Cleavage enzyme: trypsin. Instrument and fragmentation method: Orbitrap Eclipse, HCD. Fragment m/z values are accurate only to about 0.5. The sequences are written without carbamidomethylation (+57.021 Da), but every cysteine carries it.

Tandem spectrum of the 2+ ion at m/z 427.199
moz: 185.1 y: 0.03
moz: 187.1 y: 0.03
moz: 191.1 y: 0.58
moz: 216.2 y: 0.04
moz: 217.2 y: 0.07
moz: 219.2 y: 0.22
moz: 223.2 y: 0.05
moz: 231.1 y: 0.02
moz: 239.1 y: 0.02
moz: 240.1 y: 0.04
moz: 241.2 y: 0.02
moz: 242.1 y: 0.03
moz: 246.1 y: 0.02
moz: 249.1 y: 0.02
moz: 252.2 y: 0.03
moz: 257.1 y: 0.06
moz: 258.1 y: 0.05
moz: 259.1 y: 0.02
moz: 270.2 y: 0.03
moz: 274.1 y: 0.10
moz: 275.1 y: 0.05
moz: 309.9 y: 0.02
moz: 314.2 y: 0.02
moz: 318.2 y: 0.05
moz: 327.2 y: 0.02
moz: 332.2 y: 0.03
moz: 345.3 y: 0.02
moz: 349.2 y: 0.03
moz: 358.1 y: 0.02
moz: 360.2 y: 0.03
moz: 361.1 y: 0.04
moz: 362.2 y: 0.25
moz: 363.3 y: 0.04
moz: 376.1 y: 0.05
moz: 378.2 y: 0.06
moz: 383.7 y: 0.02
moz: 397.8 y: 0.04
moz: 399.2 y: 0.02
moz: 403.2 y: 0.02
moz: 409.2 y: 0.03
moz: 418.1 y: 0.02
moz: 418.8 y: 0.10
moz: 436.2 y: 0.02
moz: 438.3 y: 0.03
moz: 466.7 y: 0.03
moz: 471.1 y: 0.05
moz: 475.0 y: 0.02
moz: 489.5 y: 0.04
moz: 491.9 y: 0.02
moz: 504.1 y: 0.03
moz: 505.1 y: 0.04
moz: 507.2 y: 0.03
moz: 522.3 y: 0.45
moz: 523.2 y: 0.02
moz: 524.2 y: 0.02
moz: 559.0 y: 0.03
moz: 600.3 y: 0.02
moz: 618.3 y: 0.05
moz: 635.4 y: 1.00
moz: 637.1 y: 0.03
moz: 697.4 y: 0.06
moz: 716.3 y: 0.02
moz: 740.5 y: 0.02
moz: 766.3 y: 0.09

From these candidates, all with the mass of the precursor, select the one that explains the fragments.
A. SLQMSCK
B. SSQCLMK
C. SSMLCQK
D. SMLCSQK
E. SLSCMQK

D, sequence SMLCSQK. Matched fragment ions of the b and y series: 3 for A, 2 for B, 4 for C, 10 for D and 4 for E.

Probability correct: 98%
Annotated peaks: 635.4 = y5, 191.1 = a2, 522.3 = y4, 362.2 = y3, 219.2 = b2, 766.3 = y6, 363.3 = y3 M+1, 332.2 = b3, 314.2 = b3-18, 523.2 = y4 M+1